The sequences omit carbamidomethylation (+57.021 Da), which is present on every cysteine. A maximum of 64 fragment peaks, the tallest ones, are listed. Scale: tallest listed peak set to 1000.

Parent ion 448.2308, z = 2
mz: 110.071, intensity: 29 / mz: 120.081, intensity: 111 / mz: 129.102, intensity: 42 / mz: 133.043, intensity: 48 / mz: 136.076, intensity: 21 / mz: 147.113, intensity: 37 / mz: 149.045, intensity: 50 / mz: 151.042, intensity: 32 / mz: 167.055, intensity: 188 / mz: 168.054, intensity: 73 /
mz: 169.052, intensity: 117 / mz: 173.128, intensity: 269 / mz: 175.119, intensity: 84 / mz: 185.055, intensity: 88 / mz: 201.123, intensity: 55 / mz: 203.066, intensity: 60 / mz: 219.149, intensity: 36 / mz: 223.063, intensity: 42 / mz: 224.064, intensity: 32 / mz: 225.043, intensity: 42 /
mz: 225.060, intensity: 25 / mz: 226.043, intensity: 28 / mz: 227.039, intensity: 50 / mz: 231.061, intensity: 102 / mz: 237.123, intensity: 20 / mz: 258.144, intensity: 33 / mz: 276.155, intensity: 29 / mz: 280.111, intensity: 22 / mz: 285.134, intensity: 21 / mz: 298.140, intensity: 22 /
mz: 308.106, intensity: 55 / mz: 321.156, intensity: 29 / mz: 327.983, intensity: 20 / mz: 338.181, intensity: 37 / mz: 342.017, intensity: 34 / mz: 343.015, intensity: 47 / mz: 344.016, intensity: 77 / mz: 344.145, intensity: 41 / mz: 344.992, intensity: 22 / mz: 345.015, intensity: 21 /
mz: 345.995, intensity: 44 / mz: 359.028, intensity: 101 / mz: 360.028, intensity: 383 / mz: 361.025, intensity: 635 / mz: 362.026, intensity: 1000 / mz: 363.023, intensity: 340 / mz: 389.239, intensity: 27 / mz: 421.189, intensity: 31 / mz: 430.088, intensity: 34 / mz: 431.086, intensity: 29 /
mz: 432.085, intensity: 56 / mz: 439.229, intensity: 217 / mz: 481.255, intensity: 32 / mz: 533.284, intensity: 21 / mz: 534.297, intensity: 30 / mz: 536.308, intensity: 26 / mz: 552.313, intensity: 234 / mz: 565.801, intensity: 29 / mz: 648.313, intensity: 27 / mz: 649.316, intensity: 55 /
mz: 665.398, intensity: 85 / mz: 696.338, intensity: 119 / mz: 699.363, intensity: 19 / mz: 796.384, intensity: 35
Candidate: DDLLTYR (99%)
PTMs: none
Intensity explained: 16%
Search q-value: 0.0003
Protein: mitochondrial processing peptidase (A0A0F7SIP6)
Protein's organism: Phaffia rhodozyma
Measured neutral mass: 894.447 Da
Assignments:
- 175.119: y1
- 338.181: y2
- 439.229: y3
- 552.313: y4
- 665.398: y5
- 231.061: b2
- 344.145: b3
- 321.156: y2-NH3
- 203.066: a2
- 136.076: Y immonium

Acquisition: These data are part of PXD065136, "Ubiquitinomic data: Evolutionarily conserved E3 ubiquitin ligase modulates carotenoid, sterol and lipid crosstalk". Taxon: Phaffia rhodozyma. Sample conditions: strain: CBS 6938; material: cells; time: 12 h culture; extract: K-ε-GG ubiquitin remnant peptide enrichment. The digesting enzyme was trypsin. How were the spectra acquired? On Q Exactive HF-X, using HCD.